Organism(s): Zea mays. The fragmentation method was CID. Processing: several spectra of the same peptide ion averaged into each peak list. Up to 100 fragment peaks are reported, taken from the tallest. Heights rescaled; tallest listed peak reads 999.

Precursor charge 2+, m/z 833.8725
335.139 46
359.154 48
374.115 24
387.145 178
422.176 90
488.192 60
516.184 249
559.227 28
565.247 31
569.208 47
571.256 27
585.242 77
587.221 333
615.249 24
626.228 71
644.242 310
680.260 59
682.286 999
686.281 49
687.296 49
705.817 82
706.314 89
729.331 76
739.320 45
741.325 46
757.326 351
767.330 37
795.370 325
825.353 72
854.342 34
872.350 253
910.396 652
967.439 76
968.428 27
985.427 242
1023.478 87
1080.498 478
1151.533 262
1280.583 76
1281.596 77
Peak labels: 359.154 (a4+); 387.145 (b4+); 422.176 (y3+); 488.192 (a5+); 516.184 (b5+); 559.227 (a6+); 569.208 (b6-H2O+); 585.242 (y4+); 587.221 (b6+); 626.228 (b7-H2O+); 644.242 (b7+); 682.286 (y5+); 729.331 (a8+); 739.320 (b8-H2O+); 757.326 (b8+); 795.370 (y6+); 825.353 (parent-NH3++); 854.342 (b9-H2O+); 872.350 (b9+); 910.396 (y7+); 985.427 (b10+); 1023.478 (y8+); 1080.498 (y9+); 1151.533 (y10+); 1280.583 (y11+); 1281.596 (y11+ isotope)
Putative peptide: DAAEEAGIDLPYSC(+57.02)R
Confidence in the match: 99%
Other possibilities: nothing close
Mods: carbamidomethylation on C14
Formula: C69H107N19O27S
Theoretical neutral mass: 1665.7305 Da
Share of listed intensity explained: 89%
Cleavages seen: 9 of 14